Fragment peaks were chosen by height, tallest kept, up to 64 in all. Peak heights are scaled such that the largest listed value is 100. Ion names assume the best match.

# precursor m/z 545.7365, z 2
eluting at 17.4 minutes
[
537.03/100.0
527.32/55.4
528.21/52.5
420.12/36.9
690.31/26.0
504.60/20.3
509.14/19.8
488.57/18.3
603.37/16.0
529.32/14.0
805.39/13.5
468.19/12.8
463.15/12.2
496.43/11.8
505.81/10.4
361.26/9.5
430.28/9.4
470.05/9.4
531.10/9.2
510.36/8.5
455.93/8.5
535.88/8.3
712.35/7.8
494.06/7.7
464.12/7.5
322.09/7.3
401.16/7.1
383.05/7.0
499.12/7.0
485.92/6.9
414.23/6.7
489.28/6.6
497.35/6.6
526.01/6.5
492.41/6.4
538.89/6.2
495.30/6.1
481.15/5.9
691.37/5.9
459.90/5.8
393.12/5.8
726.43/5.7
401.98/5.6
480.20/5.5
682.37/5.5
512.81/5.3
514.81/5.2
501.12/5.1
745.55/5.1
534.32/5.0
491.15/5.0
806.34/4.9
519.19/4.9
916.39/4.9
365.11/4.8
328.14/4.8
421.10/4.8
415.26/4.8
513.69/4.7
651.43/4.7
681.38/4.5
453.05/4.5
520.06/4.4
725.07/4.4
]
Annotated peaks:
y(2) 361.26
y(3) 489.28
y(5) 603.37
y(6) 690.31
y(7) 805.39
b(6) 401.16
b(11) 916.39
b(8)-18 527.32
b(10)-18 712.35
precursor-18(2+) 537.03
y(6) M+1 691.37
y(7) M+1 806.34
Proposed sequence: GGGGGDSGGQWR
Posterior probability: 0.99
PTMs: none
Chemical formula: C43H63N17O17
Theoretical neutral mass: 1089.4588 Da
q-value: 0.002
Observed mass: 1089.458 Da

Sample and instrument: Protease for the digest: trypsin. The method of fragmentation was CID. The fragment scans are low resolution (about ±0.5 m/z).